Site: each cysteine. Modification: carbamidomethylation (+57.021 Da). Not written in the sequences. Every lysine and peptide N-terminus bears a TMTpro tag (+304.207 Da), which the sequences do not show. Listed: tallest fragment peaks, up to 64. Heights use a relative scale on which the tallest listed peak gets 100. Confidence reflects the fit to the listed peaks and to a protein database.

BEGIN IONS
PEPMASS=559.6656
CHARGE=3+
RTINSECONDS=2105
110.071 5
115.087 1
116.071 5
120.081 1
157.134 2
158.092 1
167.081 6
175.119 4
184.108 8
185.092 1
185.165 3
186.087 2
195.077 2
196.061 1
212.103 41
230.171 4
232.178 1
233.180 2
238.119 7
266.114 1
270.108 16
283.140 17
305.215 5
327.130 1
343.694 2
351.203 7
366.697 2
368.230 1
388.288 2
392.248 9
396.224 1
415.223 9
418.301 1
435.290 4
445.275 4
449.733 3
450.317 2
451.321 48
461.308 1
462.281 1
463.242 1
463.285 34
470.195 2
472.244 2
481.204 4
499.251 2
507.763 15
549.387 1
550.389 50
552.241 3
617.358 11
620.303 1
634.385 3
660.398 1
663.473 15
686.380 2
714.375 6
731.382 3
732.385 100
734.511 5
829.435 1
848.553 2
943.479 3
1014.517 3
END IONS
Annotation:
- 158.092: int(NA-CO)
- 184.108: int(PN-CO)
- 186.087: int(NA)
- 212.103: int(PN)
- 270.108: int(PGD)
- 283.140: int(PNA)
- 305.215: tag ion
- 327.130: int(DPN)
- 392.248: b1
- 396.224: int(PNAL)
- 435.290: a2
- 445.275: b2-H2O
- 451.321: y1
- 463.285: b2
- 481.204: int(PGDPN)
- 550.389: y2
- 552.241: int(PGDPNA)
- 617.358: b4
- 663.473: y3
- 714.375: b5-H2O
- 732.385: b5
- 734.511: y4
- 829.435: b6
- 848.553: y5
- 943.479: b7
- 1014.517: b8
Match: SAPGDPNALVK, 99%
Molecular formula: C62[13C]14H127N15[15N]4O22; Matched intensity: 78%; Backbone bonds with an ion: 9 of 10; Protein: Fanconi anemia core complex-associated protein 100 (FAAP100, Q0VG06)

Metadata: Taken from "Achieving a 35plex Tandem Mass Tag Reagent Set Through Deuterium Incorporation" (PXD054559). The sample material stems from Homo sapiens. Conditions of this sample: material: cells. Peptides were produced with trypsin as the protease. The peptide ions were fragmented by HCD.